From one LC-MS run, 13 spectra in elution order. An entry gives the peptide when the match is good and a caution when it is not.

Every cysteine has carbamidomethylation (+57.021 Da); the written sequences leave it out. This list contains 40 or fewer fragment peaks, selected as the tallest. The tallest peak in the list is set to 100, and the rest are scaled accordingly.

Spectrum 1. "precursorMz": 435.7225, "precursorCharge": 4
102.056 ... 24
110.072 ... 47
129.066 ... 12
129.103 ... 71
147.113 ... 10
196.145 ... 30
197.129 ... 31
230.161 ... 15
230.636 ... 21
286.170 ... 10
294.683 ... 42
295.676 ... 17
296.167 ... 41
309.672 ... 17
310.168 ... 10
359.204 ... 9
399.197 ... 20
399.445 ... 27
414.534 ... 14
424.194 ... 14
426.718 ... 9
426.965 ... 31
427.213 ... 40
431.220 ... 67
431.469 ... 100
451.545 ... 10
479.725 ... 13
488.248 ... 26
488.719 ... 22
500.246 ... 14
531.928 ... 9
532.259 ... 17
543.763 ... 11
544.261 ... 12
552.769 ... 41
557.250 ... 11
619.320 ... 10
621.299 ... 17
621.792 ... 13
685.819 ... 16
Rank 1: QIKEHEEEEERRK - 99%
Chemical formula: C71H118N24O27
Calculated mass: 1738.8598 Da
Taxon: Homo sapiens
Order not fixed by the main ion series: Q1-I2
Peak assignments: 102.06 E immonium; 110.07 H immonium; 129.10 y(1)-H2O; 147.11 y(1); 230.16 y(3)++; 286.17 y(4)-NH3++; 294.68 y(4)++; 309.67 b(5)-H2O++; 359.20 y(5)++; 414.53 y(9)+++; 431.22 prec-H2O++++; 431.47 prec-NH3++++; 488.25 y(7)++; 500.25 y(11)+++; 531.93 b(12)+++; 532.26 b(12)+++ 13C; 543.76 y(8)-H2O++; 544.26 y(8)-NH3++; 552.77 y(8)++; 619.32 b(5)-NH3; 621.30 y(9)++; 685.82 y(10)++

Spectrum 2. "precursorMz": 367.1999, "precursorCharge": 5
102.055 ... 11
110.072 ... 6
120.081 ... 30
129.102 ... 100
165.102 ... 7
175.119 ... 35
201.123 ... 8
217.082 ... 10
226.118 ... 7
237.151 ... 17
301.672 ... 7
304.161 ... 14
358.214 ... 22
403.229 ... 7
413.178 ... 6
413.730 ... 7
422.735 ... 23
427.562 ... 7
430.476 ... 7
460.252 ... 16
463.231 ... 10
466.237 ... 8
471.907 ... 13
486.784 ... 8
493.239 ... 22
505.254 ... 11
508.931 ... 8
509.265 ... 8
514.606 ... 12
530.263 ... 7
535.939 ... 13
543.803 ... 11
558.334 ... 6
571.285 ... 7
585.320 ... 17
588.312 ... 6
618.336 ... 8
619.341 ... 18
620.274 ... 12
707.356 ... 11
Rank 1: ILKDEM(+15.99)NKEIEAARR - 99%
Chemical formula: C76H134N24O26S
Calculated mass: 1830.9622 Da
Taxon: Homo sapiens
Order not fixed by the main ion series: D4-M6, A12-R14
Peak assignments: 102.06 E immonium; 175.12 y(1); 237.15 y(4)++; 301.67 y(5)++; 358.21 y(6)++; 413.73 y(7)-H2O++; 422.74 y(7)++; 486.78 y(8)++; 493.24 y(12)+++; 535.94 y(13)+++; 543.80 y(9)++; 707.36 b(12)-NH3++

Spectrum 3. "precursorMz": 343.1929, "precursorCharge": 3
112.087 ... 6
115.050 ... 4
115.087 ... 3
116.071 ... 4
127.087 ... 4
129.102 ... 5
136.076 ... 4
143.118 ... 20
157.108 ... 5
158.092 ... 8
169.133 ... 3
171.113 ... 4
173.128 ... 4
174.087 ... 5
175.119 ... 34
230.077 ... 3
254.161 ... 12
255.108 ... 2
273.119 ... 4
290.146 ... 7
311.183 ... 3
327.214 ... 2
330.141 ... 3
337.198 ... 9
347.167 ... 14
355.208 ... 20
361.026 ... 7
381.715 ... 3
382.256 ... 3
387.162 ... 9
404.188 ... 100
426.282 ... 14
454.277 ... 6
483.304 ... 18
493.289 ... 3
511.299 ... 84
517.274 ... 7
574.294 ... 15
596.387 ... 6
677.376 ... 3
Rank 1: RPTVGIGGDR - 99%
Chemical formula: C42H74N16O14
Calculated mass: 1026.5570 Da
Taxon: Homo sapiens
Order not fixed by the main ion series: R1-P2
Peak assignments: 112.09 R-NH3 immonium; 115.05 int(GG); 143.12 int(GI-CO); 157.11 y(1)-H2O; 158.09 y(1)-NH3; 171.11 int(GI); 174.09 y(3)++; 175.12 y(1); 230.08 int(GGD); 254.16 b(2); 273.12 y(2)-NH3; 290.15 y(2); 327.21 a(3); 330.14 y(3)-NH3; 337.20 b(3)-H2O; 347.17 y(3); 355.21 b(3); 387.16 y(4)-NH3; 404.19 y(4); 426.28 a(4); 454.28 b(4); 483.30 a(5); 493.29 b(5)-H2O; 511.30 b(5); 517.27 y(5); 574.29 y(6)

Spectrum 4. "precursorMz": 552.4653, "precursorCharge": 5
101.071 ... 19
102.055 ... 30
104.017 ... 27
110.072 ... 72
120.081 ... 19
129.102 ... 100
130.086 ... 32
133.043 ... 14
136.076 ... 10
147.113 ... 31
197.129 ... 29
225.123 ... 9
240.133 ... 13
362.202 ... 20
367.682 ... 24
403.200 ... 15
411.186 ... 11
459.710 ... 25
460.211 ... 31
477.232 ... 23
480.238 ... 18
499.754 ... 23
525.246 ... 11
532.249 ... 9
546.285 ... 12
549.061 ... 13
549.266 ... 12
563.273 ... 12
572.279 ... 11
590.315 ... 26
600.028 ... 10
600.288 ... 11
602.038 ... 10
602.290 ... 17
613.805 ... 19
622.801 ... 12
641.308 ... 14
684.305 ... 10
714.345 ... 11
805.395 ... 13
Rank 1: (-17.03)-QLESHRAPGPSTCQKENQHLDSQK - 90%
Chemical formula: C113H180N38O41S
Calculated mass: 2757.2889 Da
Taxon: Homo sapiens
Order not fixed by the main ion series: Q1-L2, E3-R6, P8-G9, P10-S11, C13-Q14, K15-H19, S22-Q23
Peak assignments: 101.07 Q immonium; 102.06 E immonium; 110.07 H immonium; 129.10 y(1)-H2O; 130.09 y(1)-NH3; 133.04 C(cam) immonium; 147.11 y(1); 197.13 a(2); 225.12 b(2); 362.20 y(3); 367.68 b(6)++; 403.20 b(7)++; 477.23 y(4); 480.24 b(9)++; 549.06 prec-NH3^5; 549.27 prec-NH3^5 13C; 563.27 b(11)-H2O++; 572.28 b(11)++; 590.32 y(5); 613.81 y(10)++; 622.80 b(12)++; 805.40 b(7)

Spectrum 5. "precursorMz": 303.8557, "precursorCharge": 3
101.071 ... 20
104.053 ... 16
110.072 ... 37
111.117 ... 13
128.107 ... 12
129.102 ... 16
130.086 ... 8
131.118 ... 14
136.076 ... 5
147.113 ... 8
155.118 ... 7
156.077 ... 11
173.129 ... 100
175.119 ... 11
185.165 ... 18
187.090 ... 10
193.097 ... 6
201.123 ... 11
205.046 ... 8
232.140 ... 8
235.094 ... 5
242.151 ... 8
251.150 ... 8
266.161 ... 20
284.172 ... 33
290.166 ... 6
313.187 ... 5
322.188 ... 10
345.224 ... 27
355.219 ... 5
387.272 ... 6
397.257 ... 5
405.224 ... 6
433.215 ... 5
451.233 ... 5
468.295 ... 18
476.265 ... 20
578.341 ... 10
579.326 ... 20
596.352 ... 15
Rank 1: TVIQAIHK - 99%
Chemical formula: C41H72N12O11
Calculated mass: 908.5444 Da
Taxon: Homo sapiens
Order not fixed by the main ion series: T1-V2
Peak assignments: 101.07 Q immonium; 110.07 H immonium; 129.10 y(1)-H2O; 130.09 y(1)-NH3; 147.11 y(1); 173.13 a(2); 201.12 b(2); 242.15 int(IQ); 251.15 int(IH); 266.16 y(2)-H2O; 284.17 y(2); 290.17 y(5)-NH3++; 313.19 int(IQA); 322.19 int(AIH); 355.22 y(6)++; 397.26 y(3); 468.30 y(4); 579.33 y(5)-NH3; 596.35 y(5)

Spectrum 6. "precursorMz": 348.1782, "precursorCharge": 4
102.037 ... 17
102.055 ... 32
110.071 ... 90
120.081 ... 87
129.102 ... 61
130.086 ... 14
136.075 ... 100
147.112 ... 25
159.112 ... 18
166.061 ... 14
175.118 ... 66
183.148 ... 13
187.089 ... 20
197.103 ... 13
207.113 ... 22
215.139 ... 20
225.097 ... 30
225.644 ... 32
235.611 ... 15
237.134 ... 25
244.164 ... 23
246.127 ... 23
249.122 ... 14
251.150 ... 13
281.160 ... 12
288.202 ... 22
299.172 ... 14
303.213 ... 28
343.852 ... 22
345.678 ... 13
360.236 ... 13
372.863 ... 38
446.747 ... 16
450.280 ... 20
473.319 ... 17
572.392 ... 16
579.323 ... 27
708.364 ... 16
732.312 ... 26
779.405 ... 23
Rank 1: (+43.01)-MVSHLAEEFKR - 99%
Chemical formula: C60H96N18O18S
Calculated mass: 1388.6871 Da
Taxon: Homo sapiens
Order not fixed by the main ion series: M1-V2
Peak assignments: 102.06 E immonium; 110.07 H immonium; 120.08 F immonium; 175.12 y(1); 197.10 int(SH-CO); 225.10 int(SH); 225.64 y(3)++; 246.13 a(2); 251.15 int(HL); 281.16 y(4)-H2O++; 303.21 y(2); 343.85 y(8)+++; 345.68 y(5)-H2O++; 372.86 y(9)+++; 446.75 y(7)++; 450.28 y(3); 579.32 y(4); 708.36 y(5); 779.41 y(6)

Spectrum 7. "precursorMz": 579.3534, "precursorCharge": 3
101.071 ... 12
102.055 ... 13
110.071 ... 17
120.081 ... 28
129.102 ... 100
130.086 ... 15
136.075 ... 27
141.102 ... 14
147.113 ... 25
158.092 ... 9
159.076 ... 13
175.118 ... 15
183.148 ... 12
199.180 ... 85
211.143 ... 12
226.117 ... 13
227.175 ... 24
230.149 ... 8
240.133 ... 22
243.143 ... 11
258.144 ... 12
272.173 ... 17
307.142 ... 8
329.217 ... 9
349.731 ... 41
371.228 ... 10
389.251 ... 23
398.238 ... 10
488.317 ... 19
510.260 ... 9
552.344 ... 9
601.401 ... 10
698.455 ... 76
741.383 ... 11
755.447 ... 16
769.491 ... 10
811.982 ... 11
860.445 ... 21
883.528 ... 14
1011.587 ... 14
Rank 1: IIEKIQGANAPLVNKK - 99%
Chemical formula: C78H138N22O22
Calculated mass: 1735.0356 Da
Taxon: Homo sapiens
Order not fixed by the main ion series: E3-Q6, G7-A8, N14-K15
Peak assignments: 101.07 Q immonium; 102.06 E immonium; 129.10 y(1)-H2O; 130.09 y(1)-NH3; 147.11 y(1); 183.15 int(PL-CO); 199.18 a(2); 211.14 int(PL); 227.18 b(2); 230.15 int(EK-CO); 240.13 int(EK-H2O); 243.14 int(NK); 258.14 int(EK); 349.73 y(6)++; 371.23 int(IEK); 389.25 y(3); 488.32 y(4); 601.40 y(5); 698.46 y(6); 755.45 y(14)++; 769.49 y(7); 811.98 y(15)++; 883.53 y(8); 1011.59 y(10)

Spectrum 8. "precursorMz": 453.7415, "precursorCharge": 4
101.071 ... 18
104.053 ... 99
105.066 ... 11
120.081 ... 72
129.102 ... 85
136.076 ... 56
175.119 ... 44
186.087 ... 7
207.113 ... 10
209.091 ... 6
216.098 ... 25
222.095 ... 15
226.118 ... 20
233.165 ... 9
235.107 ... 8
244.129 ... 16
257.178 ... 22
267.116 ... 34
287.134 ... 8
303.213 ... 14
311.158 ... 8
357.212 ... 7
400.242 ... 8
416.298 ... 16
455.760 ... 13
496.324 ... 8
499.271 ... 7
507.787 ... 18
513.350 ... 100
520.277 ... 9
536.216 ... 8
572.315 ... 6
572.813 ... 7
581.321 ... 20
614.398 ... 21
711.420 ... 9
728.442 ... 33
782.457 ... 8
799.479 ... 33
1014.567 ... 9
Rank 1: MYDKIFSQANTPLKR - 99%
Chemical formula: C81H130N22O23S
Calculated mass: 1810.9400 Da
Taxon: Homo sapiens
Order not fixed by the main ion series: M1-I5, S7-Q8
Peak assignments: 101.07 Q immonium; 104.05 M immonium; 120.08 F immonium; 136.08 Y immonium; 175.12 y(1); 186.09 int(AN); 207.11 int(FS-CO); 216.10 int(SQ); 235.11 int(FS); 244.13 int(DK); 257.18 y(4)++; 267.12 a(2); 287.13 int(SQA); 303.21 y(2); 357.21 int(DKI); 400.24 y(7)++; 416.30 y(3); 455.76 y(8)-NH3++; 496.32 y(4)-NH3; 499.27 y(9)-NH3++; 507.79 y(9)++; 513.35 y(4); 520.28 int(YDKI); 572.32 y(10)-H2O++; 572.81 y(10)-NH3++; 581.32 y(10)++; 614.40 y(5); 711.42 y(6)-NH3; 728.44 y(6); 782.46 y(7)-NH3; 799.48 y(7); 1014.57 y(9)

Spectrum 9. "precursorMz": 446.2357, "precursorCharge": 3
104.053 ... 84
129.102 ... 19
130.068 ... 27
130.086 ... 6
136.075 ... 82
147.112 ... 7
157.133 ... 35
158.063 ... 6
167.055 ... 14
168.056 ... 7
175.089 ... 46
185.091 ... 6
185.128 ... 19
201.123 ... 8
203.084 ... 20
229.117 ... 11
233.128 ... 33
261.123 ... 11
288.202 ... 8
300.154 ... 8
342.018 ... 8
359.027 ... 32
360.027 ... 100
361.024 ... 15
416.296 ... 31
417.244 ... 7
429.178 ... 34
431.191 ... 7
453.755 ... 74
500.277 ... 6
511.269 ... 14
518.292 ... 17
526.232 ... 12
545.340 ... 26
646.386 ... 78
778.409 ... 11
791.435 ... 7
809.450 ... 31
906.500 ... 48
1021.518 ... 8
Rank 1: MALDPYTELRK - 99%
Chemical formula: C59H97N15O18S
Calculated mass: 1335.6857 Da
Taxon: Homo sapiens
Order not fixed by the main ion series: M1-A2, L9-R10
Peak assignments: 104.05 M immonium; 129.10 y(1)-H2O; 130.09 y(1)-NH3; 136.08 Y immonium; 147.11 y(1); 157.13 int(AL-CO); 175.09 a(2); 185.13 int(AL); 201.12 int(LD-CO); 203.08 b(2); 229.12 int(LD); 233.13 int(PY-CO); 261.12 int(PY); 300.15 int(ALD); 416.30 y(3); 431.19 b(4); 453.76 y(7)++; 500.28 int(TELR); 511.27 y(8)++; 545.34 y(4); 646.39 y(5); 791.44 y(6)-H2O; 809.45 y(6); 906.50 y(7); 1021.52 y(8)

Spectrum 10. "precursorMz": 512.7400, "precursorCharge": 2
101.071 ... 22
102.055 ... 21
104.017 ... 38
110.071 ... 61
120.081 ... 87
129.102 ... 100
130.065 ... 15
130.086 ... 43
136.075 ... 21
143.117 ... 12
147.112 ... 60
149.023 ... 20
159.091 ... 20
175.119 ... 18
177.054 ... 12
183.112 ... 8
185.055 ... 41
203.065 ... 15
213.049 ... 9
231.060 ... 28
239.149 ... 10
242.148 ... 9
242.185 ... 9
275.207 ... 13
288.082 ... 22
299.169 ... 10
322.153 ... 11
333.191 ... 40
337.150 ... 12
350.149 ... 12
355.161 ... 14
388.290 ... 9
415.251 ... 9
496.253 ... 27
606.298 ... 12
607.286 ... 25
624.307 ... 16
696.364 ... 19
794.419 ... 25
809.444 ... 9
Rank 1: DN(+0.98)GLQYWK - 99%
Chemical formula: C47H65N11O15
Calculated mass: 1023.4662 Da
Taxon: Homo sapiens
Order not fixed by the main ion series: D1-N2
Peak assignments: 101.07 Q immonium; 129.10 y(1)-H2O; 130.09 y(1)-NH3; 136.08 Y immonium; 147.11 y(1); 159.09 W immonium; 203.07 a(2); 213.05 b(2)-H2O; 231.06 b(2); 288.08 b(3); 299.17 int(GLQ); 333.19 y(2); 496.25 y(3); 606.30 y(4)-H2O; 607.29 y(4)-NH3; 624.31 y(4); 794.42 y(6)

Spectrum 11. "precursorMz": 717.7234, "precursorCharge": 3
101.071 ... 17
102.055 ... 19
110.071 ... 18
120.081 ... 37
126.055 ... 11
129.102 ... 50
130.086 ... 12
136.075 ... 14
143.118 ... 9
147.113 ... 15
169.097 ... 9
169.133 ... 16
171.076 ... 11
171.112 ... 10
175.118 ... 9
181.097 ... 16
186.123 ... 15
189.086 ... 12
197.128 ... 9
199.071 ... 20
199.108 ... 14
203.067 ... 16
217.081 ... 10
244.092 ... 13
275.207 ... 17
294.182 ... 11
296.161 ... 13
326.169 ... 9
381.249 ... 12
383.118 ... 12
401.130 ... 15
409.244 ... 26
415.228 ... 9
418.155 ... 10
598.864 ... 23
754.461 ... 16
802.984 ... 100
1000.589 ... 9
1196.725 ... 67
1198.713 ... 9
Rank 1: ESSDQPPTIPVEILQLEKK - 90%
Chemical formula: C95H159N23O33
Calculated mass: 2150.1471 Da
Taxon: Homo sapiens
Order not fixed by the main ion series: E1-S2, S3-Q5, P7-I9, P10-E17
Peak assignments: 101.07 Q immonium; 102.06 a(1); 129.10 y(1)-H2O; 130.09 y(1)-NH3; 147.11 y(1); 169.13 int(PV-CO); 171.11 int(PT-CO); 181.10 int(PT-H2O); 189.09 a(2); 197.13 int(PV); 199.07 b(2)-H2O; 199.11 int(PT); 203.07 int(SD); 217.08 b(2); 244.09 int(DQ); 275.21 y(2); 296.16 int(PPT); 326.17 int(PVE); 401.13 b(4)-H2O; 409.24 int(PPTI); 418.16 int(SSDQ); 598.86 y(10)++; 754.46 y(13)++; 802.98 y(14)++; 1196.73 y(10)

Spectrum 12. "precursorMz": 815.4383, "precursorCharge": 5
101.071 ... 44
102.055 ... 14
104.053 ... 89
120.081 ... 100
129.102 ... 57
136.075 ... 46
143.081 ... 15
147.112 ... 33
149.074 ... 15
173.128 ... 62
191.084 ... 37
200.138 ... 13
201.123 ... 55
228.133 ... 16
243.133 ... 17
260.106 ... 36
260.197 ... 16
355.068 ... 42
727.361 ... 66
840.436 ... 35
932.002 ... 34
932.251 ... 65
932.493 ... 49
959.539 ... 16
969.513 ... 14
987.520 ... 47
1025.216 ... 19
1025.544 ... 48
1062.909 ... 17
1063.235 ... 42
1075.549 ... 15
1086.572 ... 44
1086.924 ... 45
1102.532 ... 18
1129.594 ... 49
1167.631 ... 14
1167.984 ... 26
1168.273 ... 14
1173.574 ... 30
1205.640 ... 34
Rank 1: ISMQNLEALLVANRDKEYQSQIALQEKESEIQLLK - 60%
Peak assignments: 101.07 Q immonium; 102.06 E immonium; 104.05 M immonium; 129.10 y(1)-H2O; 136.08 Y immonium; 147.11 y(1); 173.13 a(2); 201.12 b(2); 260.20 y(2); 959.54 y(8); 987.52 y(25)+++; 1025.22 y(26)+++; 1025.54 y(26)+++ 13C; 1062.91 y(27)+++; 1063.24 y(27)+++ 13C; 1129.59 y(29)+++

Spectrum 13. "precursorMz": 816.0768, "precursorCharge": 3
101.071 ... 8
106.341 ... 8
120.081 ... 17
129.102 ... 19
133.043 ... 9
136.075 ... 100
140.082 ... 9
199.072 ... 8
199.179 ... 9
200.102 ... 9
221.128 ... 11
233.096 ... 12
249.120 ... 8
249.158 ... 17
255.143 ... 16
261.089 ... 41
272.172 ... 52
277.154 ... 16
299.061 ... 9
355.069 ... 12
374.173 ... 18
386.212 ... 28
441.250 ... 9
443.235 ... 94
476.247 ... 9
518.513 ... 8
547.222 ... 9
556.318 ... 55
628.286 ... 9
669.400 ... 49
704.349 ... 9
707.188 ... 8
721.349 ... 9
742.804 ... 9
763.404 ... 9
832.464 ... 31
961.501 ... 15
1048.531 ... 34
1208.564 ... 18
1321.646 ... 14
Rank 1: EMLIYLAQYLCSEYLLGNPR - 99%
Chemical formula: C111H172N26O32S2
Calculated mass: 2445.2072 Da
Taxon: Homo sapiens
Order not fixed by the main ion series: E1-M2, I4-L6, A7-Y9, P19-R20
Peak assignments: 101.07 Q immonium; 133.04 C(cam) immonium; 136.08 Y immonium; 200.10 int(AQ); 233.10 a(2); 249.16 int(IY-CO); 255.14 y(2)-NH3; 261.09 b(2); 272.17 y(2); 277.15 int(IY); 374.17 b(3); 386.21 y(3); 443.24 y(4); 476.25 int(YLAQ); 556.32 y(5); 669.40 y(6); 763.40 b(6); 832.46 y(7); 961.50 y(8); 1048.53 y(9); 1208.56 y(10); 1321.65 y(11)

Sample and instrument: Species: Homo sapiens. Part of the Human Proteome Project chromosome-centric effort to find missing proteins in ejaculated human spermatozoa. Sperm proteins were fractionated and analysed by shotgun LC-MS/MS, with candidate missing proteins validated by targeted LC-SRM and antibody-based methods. Sample details: material: ejaculated spermatozoa. The digestion used trypsin. Peptide fragmentation: HCD.